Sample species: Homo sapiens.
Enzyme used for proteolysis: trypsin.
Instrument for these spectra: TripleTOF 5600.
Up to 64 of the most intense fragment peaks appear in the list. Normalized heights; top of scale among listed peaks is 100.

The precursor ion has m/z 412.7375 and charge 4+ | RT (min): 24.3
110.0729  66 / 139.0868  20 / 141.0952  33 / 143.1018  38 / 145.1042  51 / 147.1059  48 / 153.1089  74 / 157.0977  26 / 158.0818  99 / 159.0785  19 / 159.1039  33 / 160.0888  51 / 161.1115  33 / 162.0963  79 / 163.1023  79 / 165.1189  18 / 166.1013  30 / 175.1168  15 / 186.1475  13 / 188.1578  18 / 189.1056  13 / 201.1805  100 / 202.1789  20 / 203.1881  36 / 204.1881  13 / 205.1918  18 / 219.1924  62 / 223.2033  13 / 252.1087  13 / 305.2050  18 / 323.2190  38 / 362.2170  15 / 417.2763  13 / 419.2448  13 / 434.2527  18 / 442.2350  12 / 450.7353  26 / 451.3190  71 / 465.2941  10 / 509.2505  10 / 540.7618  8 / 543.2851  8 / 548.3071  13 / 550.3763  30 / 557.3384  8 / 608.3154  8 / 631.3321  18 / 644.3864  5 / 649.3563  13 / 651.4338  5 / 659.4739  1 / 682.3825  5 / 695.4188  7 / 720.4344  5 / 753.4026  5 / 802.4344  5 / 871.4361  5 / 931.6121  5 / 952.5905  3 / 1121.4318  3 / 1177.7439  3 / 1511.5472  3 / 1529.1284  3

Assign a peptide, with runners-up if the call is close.
#1 (itraq8)-NETHNPTVK(itraq8), very strong

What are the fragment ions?
110.0729 immonium H
450.7353 b5++
451.3190 y1
540.7618 b7-H2O++
548.3071 b2
550.3763 y2
631.3321 b3-H2O
649.3563 b3
651.4338 y3

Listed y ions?
y1, y2 and y3.

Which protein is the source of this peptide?
Hepatocyte growth factor receptor (MET, P08581), residues 1171 to 1179.

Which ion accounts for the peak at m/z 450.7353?
The peak at m/z 450.7353 belongs to b5++, i.e. the first 5 residues (NETHN), charge 2+.

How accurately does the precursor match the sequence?
Referenced to the computed m/z of 412.7373, the error is +0.5 ppm.